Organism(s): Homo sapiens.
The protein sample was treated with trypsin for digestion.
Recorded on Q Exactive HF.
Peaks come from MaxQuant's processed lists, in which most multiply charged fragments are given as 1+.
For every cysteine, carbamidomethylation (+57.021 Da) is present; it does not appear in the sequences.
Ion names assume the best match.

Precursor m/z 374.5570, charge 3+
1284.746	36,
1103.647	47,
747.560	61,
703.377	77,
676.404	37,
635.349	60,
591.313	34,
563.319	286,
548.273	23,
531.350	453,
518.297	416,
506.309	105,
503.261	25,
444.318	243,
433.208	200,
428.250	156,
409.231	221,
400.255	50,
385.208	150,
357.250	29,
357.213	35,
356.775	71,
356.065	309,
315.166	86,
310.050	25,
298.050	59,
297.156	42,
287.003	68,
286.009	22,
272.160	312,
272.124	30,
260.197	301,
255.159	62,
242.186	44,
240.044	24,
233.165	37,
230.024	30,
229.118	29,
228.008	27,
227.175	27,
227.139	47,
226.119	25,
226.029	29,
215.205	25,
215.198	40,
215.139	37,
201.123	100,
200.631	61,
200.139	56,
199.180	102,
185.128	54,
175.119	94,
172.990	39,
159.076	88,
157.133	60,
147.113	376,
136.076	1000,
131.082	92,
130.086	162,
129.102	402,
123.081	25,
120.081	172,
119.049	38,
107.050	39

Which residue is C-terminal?
Residue: lysine (K).

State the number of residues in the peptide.
10 amino acid residues.

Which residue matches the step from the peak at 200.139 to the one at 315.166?
A difference of 115.027 is observed; it matches aspartate (D), residue mass 115.027.

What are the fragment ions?
imm Y at 136.076, y5 at 531.350, y1-H2O at 129.102, y1 at 147.113, internal SAL at 272.160, y2 at 260.197, a5 at 563.319, y4 at 444.318, y1-NH3 at 130.086, b4 at 428.250, b3 at 315.166, b2 at 200.139, a4 at 400.255, y2-H2O at 242.186, b3-H2O at 297.156, y6-H2O at 676.404, internal KDL at 357.213, b5 at 591.313

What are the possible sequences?
AKDLYSALIK, 99%

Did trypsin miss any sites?
Missed sites: 1, after K2.

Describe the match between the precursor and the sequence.
Error 0.0 ppm vs. calculated m/z 374.5570.

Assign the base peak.
It is imm Y at m/z 136.076: the immonium ion of tyrosine.